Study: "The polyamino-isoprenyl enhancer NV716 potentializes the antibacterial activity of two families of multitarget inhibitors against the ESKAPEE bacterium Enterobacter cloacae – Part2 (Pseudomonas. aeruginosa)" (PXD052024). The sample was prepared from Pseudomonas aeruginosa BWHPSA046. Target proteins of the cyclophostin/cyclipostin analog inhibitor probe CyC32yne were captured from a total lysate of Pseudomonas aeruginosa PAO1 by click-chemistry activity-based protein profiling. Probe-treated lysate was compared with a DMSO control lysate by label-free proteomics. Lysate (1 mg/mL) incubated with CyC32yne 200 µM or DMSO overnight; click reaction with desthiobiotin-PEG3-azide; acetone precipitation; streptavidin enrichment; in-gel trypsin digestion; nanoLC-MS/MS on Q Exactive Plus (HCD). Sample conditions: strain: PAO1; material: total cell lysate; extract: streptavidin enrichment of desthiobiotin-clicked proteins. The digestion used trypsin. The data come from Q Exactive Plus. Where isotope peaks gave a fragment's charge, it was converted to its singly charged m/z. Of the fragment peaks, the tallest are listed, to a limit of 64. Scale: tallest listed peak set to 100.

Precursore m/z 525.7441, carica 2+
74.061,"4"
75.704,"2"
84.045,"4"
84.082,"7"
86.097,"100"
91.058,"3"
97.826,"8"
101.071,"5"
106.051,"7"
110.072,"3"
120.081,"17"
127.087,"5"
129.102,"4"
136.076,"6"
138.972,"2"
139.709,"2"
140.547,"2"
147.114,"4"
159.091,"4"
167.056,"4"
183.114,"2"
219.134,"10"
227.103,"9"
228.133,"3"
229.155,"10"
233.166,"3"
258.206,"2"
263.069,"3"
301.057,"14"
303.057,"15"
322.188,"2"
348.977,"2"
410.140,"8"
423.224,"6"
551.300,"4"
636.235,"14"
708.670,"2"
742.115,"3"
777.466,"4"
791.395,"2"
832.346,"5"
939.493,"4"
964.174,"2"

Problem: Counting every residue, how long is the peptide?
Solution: Number of residues: 9.

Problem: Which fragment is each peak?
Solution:
84.05  imm(E-H2O)
86.10  imm(L/I)
106.05  y1
120.08  imm(F)
219.13  y2
227.10  int. PE
263.07  b2
410.14  b3
423.22  int. PEPV
636.24  b5
832.35  b7

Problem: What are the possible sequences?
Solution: M[Oxidation]DFPEPVIS (confidence 98%)

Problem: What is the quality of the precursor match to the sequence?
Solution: The theoretical m/z is 525.7443, which gives an error of -0.3 ppm.

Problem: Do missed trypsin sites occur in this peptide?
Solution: There are none.

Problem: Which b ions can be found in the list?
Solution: b2, b3, b5 and b7.

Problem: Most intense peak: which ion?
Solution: m/z 86.097 corresponds to imm(L/I), i.e. the immonium ion of leucine or isoleucine.